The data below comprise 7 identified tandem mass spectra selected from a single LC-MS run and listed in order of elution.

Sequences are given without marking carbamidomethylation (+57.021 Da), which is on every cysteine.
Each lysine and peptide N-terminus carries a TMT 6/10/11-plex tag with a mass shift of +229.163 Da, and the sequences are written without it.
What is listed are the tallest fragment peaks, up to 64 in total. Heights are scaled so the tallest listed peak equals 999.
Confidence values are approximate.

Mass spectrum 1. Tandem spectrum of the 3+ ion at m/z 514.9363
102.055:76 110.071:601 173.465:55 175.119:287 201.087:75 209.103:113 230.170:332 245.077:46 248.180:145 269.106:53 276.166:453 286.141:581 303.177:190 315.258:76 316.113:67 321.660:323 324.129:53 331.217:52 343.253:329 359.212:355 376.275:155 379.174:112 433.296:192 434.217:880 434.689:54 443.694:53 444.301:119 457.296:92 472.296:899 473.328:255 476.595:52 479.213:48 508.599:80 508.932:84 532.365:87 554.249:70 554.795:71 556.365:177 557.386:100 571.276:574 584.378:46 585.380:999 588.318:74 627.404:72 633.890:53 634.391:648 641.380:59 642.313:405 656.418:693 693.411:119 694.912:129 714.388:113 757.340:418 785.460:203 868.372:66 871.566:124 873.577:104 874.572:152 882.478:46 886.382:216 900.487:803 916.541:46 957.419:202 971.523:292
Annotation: 175.119 y1+ +R; 303.177 y2+ +Q; 434.217 y3+ +M; 571.276 y4+ +H; 286.141 y4++; 642.313 y5+ +A; 321.660 y5++; 757.340 y6+ +D; 379.174 y6++; 886.382 y7+ +E; 443.694 y7++; 957.419 y8+ +A; 479.213 y8++; 359.212 b1+ +E; 472.296 b2+ +L; 585.380 b3+ +L; 656.418 b4+ +A; 785.460 b5+ +E; 900.487 b6+ +D; 971.523 b7+ +A; 554.795 b8++ +H; 554.249 y4-NH3+; 868.372 y7-H2O+; 434.689 y7-H2O++; 882.478 b6-H2O+; 331.217 a1+; 444.301 a2+; 557.386 a3+; 508.599 parent-H2O+++; 508.932 parent-NH3+++; 201.087 internal AE; 209.103 internal AH; 245.077 internal ED; 269.106 internal HM; 316.113 internal AED; 324.129 internal DAH; 102.055 E immonium; 110.071 H immonium; 230.170 cleaved tag
Ranking: {"ELLAEDAHMQR at M+1": "confident"}

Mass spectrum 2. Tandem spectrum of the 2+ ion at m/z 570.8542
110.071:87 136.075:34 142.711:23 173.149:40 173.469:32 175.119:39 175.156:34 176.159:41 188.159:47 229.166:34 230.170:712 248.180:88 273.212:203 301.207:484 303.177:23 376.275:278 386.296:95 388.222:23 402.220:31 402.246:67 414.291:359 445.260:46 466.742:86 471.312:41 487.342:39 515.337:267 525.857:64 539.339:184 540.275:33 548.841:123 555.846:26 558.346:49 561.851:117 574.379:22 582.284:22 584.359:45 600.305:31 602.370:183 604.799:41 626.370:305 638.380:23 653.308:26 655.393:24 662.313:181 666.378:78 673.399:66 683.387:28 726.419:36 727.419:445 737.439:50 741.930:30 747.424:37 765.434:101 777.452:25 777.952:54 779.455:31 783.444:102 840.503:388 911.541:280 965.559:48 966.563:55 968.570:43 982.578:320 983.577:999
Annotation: 175.119 y1+ +R; 303.177 y2+ +Q; 402.246 y3+ +V; 655.393 y6+ +GPV; 726.419 y7+ +A; 301.207 b1+ +A; 414.291 b2+ +L; 273.212 a1+; 386.296 a2+; 230.170 cleaved tag; 727.419 y7+ iso1
Ranking: {"ALAGPVVQR at M+1": "probable"}

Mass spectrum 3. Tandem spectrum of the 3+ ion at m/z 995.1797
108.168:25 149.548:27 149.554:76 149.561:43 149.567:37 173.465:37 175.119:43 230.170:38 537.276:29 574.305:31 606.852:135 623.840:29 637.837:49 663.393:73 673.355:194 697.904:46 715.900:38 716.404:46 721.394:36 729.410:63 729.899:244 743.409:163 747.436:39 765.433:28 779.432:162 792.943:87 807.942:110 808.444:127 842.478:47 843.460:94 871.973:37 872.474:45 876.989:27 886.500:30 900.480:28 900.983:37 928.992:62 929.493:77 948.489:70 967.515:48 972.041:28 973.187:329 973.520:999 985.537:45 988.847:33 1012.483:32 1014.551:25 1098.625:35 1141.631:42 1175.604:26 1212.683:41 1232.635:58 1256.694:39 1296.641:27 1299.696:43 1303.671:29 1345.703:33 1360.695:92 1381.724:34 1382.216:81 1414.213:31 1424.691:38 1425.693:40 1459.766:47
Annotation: 175.119 y1+ +R; 537.276 y4+ +QYA; 721.394 y6+ +AI; 1012.483 y9+ +GSM[+15.9949]; 1296.641 y13+; 1424.691 y15+ +GA; 574.305 b4+; 1175.604 b9+; 637.837 b10++ +V; 1345.703 b11+ +A; 673.355 b11++; 729.899 b12++ +I; 779.432 b13++ +V; 807.942 b14++ +G; 843.460 b15++ +A; 871.973 b16++ +G; 900.480 b17++ +G; 928.992 b18++ +G; 985.537 b19++ +L; 948.489 y9-CH4SO+; 1232.635 y13-CH4SO+; 1360.695 y15-CH4SO+; 1459.766 y16-CH4SO+; 1303.671 y27-NH3++; 973.187 parent-CH4SO+++; 988.847 parent-NH3+++; 230.170 cleaved tag; 808.444 b14++ iso1; 872.474 b16++ iso1; 900.983 b17++ iso1; 929.493 b18++ iso1; 973.520 parent-CH4SO+++ iso1; 1425.693 y15+ iso1
Ranking: {"ESGARPGQYVAIVGAGGGLGSM[+15.9949]AIQYAR at M+2": "probable"}

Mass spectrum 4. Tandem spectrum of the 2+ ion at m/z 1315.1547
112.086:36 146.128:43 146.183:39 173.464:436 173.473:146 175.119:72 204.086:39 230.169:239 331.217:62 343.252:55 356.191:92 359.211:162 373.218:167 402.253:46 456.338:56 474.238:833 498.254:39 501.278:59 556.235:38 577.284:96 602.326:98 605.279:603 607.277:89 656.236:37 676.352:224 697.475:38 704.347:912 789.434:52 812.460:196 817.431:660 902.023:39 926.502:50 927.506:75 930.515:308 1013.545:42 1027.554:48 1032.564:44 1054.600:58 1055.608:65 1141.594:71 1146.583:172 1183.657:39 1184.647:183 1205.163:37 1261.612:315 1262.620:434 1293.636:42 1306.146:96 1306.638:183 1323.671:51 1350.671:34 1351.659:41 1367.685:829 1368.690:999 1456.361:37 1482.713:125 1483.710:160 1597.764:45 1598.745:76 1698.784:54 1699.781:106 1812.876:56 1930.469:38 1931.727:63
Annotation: 175.119 y1+ +R; 373.218 y3+ +PT; 501.278 y4+ +Q; 602.326 y5+ +T; 812.460 y7+ +PI; 926.502 y8+ +N; 1027.554 y9+ +T; 1141.594 y10+ +N; 1367.685 y12+ +PE; 1482.713 y13+ +D; 1698.784 y15+ +TD; 359.211 b1+ +E; 474.238 b2+ +D; 605.279 b3+ +M; 704.347 b4+ +V; 817.431 b5+ +I; 930.515 b6+ +L; 1146.583 b8+ +TD; 1261.612 b9+ +D; 356.191 y3-NH3+; 1350.671 y12-NH3+; 1013.545 b7-H2O+; 331.217 a1+; 577.284 a3+; 676.352 a4+; 789.434 a5+; 1306.146 parent-NH3++; 556.235 internal PENTN; 112.086 R-NH3 immonium; 230.169 cleaved tag; 927.506 y8+ iso1; 1262.620 b9+ iso1; 1306.638 parent-NH3++ iso1; 1368.690 y12+ iso1; 1483.710 y13+ iso1; 1699.781 y15+ iso1
Ranking: {"EDMVILTDDPENTNPITQPTR at M+1": "confident"}

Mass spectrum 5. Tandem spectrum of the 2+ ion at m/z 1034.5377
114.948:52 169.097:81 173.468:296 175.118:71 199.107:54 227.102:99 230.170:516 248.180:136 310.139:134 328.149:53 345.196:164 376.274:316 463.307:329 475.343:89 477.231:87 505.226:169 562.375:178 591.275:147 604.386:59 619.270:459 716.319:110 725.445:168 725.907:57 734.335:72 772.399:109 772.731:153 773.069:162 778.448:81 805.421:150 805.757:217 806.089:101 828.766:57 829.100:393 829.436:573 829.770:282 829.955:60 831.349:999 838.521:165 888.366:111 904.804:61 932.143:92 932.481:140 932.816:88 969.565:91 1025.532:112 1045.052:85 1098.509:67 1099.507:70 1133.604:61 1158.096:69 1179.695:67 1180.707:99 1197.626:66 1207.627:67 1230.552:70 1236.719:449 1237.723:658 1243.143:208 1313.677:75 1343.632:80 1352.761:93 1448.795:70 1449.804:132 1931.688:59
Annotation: 376.274 y1+ +K; 463.307 y2+ +S; 562.375 y3+ +V; 838.521 y5+ +LY; 969.565 y6+ +M; 1179.695 y8+ +PL; 1236.719 y9+ +G; 1448.795 y11+ +PN[+0.9840]; 345.196 b1+ +D; 505.226 b2+ +C; 619.270 b3+ +N; 716.319 b4+ +P; 831.349 b5+ +N[+0.9840]; 888.366 b6+ +G; 1098.509 b8+ +PL; 477.231 a2+; 591.275 a3+; 230.170 cleaved tag; 1099.507 b8+ iso1; 1180.707 y8+ iso1; 1237.723 y9+ iso1; 1449.804 y11+ iso1
Ranking: {"DCNPN[+0.9840]GPLMLYVSK at M+1": "probable"}

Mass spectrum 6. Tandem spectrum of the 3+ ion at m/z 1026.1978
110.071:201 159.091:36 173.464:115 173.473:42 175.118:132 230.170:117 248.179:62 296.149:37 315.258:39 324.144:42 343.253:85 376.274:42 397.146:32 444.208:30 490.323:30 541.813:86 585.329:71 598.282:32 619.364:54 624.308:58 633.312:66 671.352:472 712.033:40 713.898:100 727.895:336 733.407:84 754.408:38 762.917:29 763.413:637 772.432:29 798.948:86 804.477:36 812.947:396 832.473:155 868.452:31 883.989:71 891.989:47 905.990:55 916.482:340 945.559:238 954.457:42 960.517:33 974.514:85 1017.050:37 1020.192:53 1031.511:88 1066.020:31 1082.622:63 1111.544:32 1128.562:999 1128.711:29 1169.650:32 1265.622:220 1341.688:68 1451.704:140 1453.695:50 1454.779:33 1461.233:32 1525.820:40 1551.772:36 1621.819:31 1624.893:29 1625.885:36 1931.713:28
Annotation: 175.118 y1+ +R; 772.432 y6+; 916.482 y8+ +GS; 1031.511 y9+ +D; 1128.562 y10+ +P; 1265.622 y11+ +H; 633.312 y11++; 1451.704 y12+ +W; 1621.819 y14+ +AV; 1066.020 y19++; 343.253 b1+ +L; 490.323 b2+ +F; 619.364 b3+ +E; 733.407 b5+ +GG; 832.473 b6+ +V; 945.559 b7+ +L; 1082.622 b8+ +H; 541.813 b8++; 1169.650 b9+ +S; 585.329 b9++; 1341.688 b11+ +GD; 671.352 b11++; 1454.779 b12+ +L; 727.895 b12++; 1525.820 b13+ +A; 763.413 b13++; 1624.893 b14+ +V; 812.947 b14++; 905.990 b15++ +W; 974.514 b16++ +H; 1111.544 y10-NH3+; 624.308 y11-H2O++; 315.258 a1+; 804.477 a6+; 1020.192 parent-NH3+++; 296.149 internal WH-CO; 324.144 internal WH; 397.146 internal HSGD; 598.282 internal PDGSIQ; 110.071 H immonium; 159.091 W immonium; 230.170 cleaved tag; 1625.885 b14+ iso1
Ranking: {"LFEGGVLHSGDLAVWHPDGSIQIQDR at M+1": "confident"}

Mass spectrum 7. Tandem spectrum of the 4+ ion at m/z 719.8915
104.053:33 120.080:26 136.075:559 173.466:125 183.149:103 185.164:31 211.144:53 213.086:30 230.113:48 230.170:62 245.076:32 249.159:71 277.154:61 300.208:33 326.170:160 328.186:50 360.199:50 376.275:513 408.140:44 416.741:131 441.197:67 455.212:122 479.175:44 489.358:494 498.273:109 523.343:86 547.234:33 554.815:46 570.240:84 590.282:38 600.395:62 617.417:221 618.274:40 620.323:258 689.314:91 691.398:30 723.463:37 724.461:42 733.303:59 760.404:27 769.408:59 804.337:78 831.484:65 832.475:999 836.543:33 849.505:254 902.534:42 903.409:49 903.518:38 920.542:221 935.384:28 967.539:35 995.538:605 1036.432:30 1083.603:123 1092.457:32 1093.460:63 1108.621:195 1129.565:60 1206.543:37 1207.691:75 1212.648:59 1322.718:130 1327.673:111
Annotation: 376.275 y1+ +K; 489.358 y2+ +L; 617.417 y3+ +Q; 849.505 y5+ +MT; 920.542 y6+ +A; 1083.603 y7+ +Y; 1212.648 y8+ +E; 1327.673 y9+ +D; 620.323 b3+ +NFE; 832.475 b5+ +VL; 995.538 b6+ +Y; 1108.621 b7+ +L; 1207.691 b8+ +V; 1322.718 b9+ +D; 600.395 y3-NH3+; 416.741 y5-NH3++; 902.534 y6-H2O+; 903.518 y6-NH3+; 967.539 a6+; 230.113 internal TQ; 245.076 internal DE; 249.159 internal LY-CO; 277.154 internal LY; 328.186 internal LVD; 408.140 internal DEY; 479.175 internal DEYA; 104.053 M immonium; 120.080 F immonium; 136.075 Y immonium; 230.170 cleaved tag
Ranking: {"NFEVLYLVDP[+15.9949]IDEYAMTQLK at M+1": "probable"}

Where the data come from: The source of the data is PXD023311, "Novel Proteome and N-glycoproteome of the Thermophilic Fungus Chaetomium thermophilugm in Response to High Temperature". The sample derives from Thermochaetoides thermophila. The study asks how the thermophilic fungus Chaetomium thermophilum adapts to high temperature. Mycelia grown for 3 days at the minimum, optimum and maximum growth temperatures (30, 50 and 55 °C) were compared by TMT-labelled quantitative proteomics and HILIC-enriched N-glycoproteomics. The sample: strain: CGMCC 3.17990; material: mycelium; medium: CCM medium; time: 3 days growth; temperature: 30, 50 and 55 °C mixed in one TMT set; fraction: 3. Digestion enzyme: trypsin. Mass spectrometer: Q Exactive Plus. Fragmentation method: HCD.